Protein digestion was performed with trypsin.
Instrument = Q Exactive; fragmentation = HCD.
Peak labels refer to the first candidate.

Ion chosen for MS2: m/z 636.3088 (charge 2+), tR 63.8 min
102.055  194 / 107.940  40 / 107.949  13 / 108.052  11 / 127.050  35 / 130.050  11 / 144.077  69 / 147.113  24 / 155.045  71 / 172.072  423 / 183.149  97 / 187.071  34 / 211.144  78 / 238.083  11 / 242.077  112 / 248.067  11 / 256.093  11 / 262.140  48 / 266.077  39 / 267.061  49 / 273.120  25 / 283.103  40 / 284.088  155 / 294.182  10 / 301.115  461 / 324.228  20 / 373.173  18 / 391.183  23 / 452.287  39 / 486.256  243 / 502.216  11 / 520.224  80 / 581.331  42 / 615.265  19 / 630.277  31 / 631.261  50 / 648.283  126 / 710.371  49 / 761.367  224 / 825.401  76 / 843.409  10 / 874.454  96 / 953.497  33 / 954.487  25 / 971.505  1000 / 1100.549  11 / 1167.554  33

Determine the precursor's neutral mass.
First m/z − 1.00728, then × 2: 1270.603 Da.

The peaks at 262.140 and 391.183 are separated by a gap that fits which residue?
Difference 129.043, in line with glutamate (E) (residue mass 129.043).

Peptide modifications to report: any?
Negative.

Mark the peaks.
y1 147.113
y2 262.140
y3 391.183
y4 520.224
y5 648.283
y6 761.367
y7 874.454
y8 971.505
y8++ 486.256
y9 1100.549
b2 172.072
b3 301.115
y3-H2O 373.173
y4-H2O 502.216
y5-H2O 630.277
y5-NH3 631.261
y8-H2O 953.497
y8-NH3 954.487
b2-NH3 155.045
b3-H2O 283.103
b3-NH3 284.088
a2 144.077
a3 273.120
internal-PL-CO 183.149
internal-GE 187.071
internal-PL 211.144
internal-PLL 324.228
internal-PLLQ 452.287
internal-PLLQE 581.331
internal-PLLQEE 710.371
E immonium 102.055

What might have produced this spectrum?
NGEPLLQEEDK
Confidence: 99%

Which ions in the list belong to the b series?
b2 and b3.

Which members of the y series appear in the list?
y1, y2, y3, y4, y5, y6, y7, y8 and y9.